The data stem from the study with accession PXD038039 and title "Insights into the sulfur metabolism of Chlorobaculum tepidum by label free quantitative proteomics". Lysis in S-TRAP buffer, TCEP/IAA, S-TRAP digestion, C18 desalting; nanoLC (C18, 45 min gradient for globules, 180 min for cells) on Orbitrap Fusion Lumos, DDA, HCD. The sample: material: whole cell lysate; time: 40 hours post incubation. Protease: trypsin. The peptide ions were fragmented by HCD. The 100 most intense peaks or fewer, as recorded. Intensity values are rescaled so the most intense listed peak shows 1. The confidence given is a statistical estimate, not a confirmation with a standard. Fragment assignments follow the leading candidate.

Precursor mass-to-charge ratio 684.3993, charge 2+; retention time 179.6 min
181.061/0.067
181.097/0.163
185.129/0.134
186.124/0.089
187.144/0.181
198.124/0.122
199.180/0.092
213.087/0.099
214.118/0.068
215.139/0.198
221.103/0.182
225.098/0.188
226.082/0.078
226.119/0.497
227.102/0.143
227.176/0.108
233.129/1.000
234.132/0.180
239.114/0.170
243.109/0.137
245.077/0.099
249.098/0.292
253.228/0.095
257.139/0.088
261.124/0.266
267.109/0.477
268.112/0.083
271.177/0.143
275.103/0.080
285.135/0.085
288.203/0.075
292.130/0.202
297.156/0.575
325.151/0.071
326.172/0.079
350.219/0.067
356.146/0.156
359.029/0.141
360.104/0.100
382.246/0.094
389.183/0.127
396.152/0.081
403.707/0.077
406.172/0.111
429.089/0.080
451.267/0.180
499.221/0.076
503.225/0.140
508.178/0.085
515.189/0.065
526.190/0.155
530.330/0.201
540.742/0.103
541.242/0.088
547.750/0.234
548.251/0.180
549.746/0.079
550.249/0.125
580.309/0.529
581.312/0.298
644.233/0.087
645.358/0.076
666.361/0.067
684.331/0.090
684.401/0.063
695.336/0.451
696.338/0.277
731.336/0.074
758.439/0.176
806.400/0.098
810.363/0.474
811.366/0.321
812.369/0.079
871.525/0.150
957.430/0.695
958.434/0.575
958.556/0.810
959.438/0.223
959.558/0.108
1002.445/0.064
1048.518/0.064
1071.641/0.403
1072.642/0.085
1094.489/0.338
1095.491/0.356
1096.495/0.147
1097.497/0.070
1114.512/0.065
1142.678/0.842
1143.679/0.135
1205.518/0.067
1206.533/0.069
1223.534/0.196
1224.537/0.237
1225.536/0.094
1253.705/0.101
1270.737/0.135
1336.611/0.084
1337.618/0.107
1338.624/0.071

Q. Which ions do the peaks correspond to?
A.
198.124 → a2
226.119 → b2
271.177 → y2-NH3
288.203 → y2
297.156 → b3
530.330 → y4
645.358 → y5
684.401 → p++
758.439 → y6
871.525 → y7
958.556 → y8
959.558 → y8 13C
1071.641 → y9
1072.642 → y9 13C
1142.678 → y10
1143.679 → y10 13C
1253.705 → y11-NH3
1270.737 → y11

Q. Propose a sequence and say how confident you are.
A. PQAISLLDELLR
Confidence in the match: almost certain

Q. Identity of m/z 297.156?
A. For m/z 297.156, the assignment is b3: the first 3 residues (PQA), charge 1+.

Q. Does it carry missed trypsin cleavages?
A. Missed cleavages: none.

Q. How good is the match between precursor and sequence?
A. The deviation from the calculated m/z of 684.3983 is +1.5 ppm.